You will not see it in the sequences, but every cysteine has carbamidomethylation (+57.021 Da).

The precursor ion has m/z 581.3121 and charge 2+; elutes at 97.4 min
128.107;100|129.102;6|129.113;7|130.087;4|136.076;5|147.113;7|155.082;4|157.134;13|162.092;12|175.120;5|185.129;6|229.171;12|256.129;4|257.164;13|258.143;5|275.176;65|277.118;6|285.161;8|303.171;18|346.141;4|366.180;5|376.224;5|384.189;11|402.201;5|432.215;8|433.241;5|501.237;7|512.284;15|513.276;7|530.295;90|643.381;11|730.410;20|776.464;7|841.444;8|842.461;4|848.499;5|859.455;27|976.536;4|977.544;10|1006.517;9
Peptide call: [+42.0106]-LFESLPGTQK
Confidence: 85%
Molecular formula: C53H84N12O17; Error: +1.6 ppm; Backbone bonds with an ion: 9 of 9; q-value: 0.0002; Precursor neutral mass: 1160.610 Da; Stretches of unproven order: none
Peak labels: y1 147.113, y2 275.176, y3 376.224, y4 433.241, y5 530.295, y6 643.381, y7 730.410, y8 859.455, y9 1006.517, b2 303.171, b3 432.215, y1-H2O 129.102, y1-NH3 130.087, y2-NH3 258.143, y5-H2O 512.284, y8-H2O 841.444, b2-H2O 285.161, b4-H2O 501.237, a1 128.107, internal PG 155.082, internal PGT 256.129, internal FE 277.118, internal PGTQ 384.189

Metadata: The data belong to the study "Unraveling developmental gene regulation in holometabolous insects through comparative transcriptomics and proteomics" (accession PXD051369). The analysed material came from Bombyx mori. Sample conditions: material: whole animal; time: pupa, day 3 post-pupation; stage: pupa. Proteins were proteolysed with trypsin. Recorded with HCD fragmentation (instrument: Orbitrap Exploris 480).